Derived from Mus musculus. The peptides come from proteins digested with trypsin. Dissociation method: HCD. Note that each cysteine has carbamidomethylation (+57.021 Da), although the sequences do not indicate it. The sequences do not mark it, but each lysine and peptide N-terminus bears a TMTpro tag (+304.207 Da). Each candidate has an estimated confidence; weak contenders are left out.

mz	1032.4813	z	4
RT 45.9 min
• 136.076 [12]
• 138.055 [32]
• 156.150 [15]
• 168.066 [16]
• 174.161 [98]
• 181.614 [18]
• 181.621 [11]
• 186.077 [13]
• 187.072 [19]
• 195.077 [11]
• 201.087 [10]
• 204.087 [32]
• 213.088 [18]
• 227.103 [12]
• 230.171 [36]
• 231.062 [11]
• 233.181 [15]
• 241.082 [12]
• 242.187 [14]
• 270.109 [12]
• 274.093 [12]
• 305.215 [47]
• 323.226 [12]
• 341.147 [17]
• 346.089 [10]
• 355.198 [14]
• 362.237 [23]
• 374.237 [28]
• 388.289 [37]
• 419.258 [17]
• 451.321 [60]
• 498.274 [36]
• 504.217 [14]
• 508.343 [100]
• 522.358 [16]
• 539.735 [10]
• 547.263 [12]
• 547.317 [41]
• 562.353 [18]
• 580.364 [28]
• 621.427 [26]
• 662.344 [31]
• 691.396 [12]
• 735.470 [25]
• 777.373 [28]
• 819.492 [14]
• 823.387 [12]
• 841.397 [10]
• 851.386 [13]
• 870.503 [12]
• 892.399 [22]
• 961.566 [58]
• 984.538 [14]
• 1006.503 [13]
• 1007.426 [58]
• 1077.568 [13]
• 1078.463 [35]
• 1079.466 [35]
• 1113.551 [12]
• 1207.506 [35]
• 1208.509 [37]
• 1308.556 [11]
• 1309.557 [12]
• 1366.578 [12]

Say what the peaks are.
508.343 y2 | 451.321 y1 | 1007.426 b7 | 961.566 y6 | 305.215 intact tag | 547.317 b3 | 1208.509 b9 isotope | 1207.506 b9 | 1079.466 b8 isotope | 1078.463 b8 | 662.344 b4 | 777.373 b5 | 621.427 y3 | 735.470 y4 | 362.237 b1 | 892.399 b6 | 341.147 internal-PEN | 419.258 b2 | 691.396 internal-EEK | 1309.557 b10 isotope | 1308.556 b10 | 346.089 internal-DDD

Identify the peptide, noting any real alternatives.
1) GGQDDDDAETGLT(+79.97)EGEGEGEEEKEPENLGK - 95%

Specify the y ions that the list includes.
y1, y2, y3, y4 and y6.